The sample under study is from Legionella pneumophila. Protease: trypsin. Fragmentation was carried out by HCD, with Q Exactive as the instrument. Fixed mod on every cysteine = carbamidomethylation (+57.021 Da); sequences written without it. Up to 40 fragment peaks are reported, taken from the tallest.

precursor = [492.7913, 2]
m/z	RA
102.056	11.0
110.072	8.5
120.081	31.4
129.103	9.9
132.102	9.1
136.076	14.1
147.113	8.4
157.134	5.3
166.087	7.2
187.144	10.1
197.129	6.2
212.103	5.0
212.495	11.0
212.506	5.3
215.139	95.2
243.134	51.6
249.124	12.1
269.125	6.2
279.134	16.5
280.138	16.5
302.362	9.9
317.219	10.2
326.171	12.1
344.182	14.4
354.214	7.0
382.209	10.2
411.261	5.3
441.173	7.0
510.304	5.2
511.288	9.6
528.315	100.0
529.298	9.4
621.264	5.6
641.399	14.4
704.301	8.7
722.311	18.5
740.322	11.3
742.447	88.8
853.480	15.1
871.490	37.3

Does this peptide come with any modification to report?
No.

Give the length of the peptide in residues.
The peptide has 9 residues.

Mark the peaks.
- 102.056: immonium E
- 129.103: y1-18
- 147.113: y1
- 212.103: int. PN
- 215.139: a2
- 243.134: b2
- 269.125: int. PNG
- 317.219: y3
- 326.171: b3-18
- 344.182: b3
- 382.209: int. LPNG
- 511.288: y5-17
- 528.315: y5
- 641.399: y6
- 742.447: y7
- 853.480: y8-18
- 871.490: y8

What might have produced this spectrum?
#1 IETLPNGLK (near certain, 99%)

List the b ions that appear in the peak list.
b2 and b3.

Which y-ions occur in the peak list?
y1, y3, y5, y6, y7 and y8.

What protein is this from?
Small ribosomal subunit protein uS8 (rpsH, Q5ZYM9), residues 51 to 59.